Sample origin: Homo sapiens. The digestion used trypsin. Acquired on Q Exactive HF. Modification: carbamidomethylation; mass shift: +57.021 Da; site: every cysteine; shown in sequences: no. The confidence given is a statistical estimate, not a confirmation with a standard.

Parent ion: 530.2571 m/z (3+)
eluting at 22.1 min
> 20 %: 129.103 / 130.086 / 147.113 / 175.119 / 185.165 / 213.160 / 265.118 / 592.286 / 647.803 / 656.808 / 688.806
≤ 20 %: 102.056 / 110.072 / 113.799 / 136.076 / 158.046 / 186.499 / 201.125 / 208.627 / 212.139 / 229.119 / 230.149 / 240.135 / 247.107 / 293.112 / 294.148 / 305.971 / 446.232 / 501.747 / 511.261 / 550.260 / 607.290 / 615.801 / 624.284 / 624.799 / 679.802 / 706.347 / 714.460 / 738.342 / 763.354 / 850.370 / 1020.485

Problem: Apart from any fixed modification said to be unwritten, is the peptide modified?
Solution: Yes, it is modified: oxidation on M8 and oxidation on M11.

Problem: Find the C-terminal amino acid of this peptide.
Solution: Lysine, K.

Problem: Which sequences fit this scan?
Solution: IVEYEKEM[Oxidation]EKM[Oxidation]K
ID confidence: confident

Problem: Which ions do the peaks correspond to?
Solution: 102.056 is imm E, 129.103 is y1-H2O, 130.086 is y1-NH3, 136.076 is imm Y, 147.113 is y1, 185.165 is a2, 201.125 is internal VE-CO, 213.160 is b2, 229.119 is internal VE, 230.149 is y2-CH4SO, 265.118 is internal EY-CO, 293.112 is internal EY, 294.148 is y2, 446.232 is b7²⁺, 592.286 is y9-CH4SO²⁺, 624.284 is y9²⁺, 656.808 is y10-CH4SO²⁺, 679.802 is y10-H2O²⁺, 688.806 is y10²⁺, 738.342 is y11²⁺

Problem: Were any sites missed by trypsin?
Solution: missed=2; after K6 and K10.

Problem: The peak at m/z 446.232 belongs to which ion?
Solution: The ion b7²⁺ accounts for m/z 446.232: the first 7 residues (IVEYEKE), charge 2+.

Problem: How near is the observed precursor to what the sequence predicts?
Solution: Against the calculated m/z of 530.2581, the error is -1.9 ppm.